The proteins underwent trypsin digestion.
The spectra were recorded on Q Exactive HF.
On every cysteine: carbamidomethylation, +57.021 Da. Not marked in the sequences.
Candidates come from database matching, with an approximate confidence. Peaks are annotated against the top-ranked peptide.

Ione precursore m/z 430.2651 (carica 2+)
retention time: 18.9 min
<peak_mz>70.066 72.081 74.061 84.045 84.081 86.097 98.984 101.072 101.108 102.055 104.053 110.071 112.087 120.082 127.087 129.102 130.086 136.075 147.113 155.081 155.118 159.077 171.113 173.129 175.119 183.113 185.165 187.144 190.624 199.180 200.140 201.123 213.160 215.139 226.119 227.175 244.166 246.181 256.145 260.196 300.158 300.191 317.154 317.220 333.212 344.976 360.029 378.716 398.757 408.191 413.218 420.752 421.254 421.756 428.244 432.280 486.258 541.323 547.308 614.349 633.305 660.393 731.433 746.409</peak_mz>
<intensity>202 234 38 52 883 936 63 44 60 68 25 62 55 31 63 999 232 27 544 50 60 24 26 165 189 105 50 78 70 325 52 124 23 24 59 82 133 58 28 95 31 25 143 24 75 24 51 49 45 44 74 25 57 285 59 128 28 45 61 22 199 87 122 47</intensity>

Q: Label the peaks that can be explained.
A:
mz,ion
72.08,imm(V)
84.08,imm(K-NH3)
86.10,imm(L/I)
101.11,a1
129.10,y1-H2O
130.09,y1-NH3
147.11,y1
183.11,b2-NH3
200.14,b2
246.18,y2
333.21,y3
421.25,prec-H2O^2+
421.76,prec-NH3^2+
428.24,b4
432.28,y4
547.31,y5
614.35,b6
660.39,y6
731.43,y7

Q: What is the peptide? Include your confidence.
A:
* KAIDVSVK: 0.99

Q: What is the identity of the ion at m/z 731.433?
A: m/z 731.433 is identified as y7, representing the last 7 residues (AIDVSVK), charge 1+.

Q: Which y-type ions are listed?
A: y1, y2, y3, y4, y5, y6 and y7.

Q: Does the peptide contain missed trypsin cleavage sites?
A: Yes; the enzyme missed 1, after K1.

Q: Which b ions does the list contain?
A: b2, b4 and b6.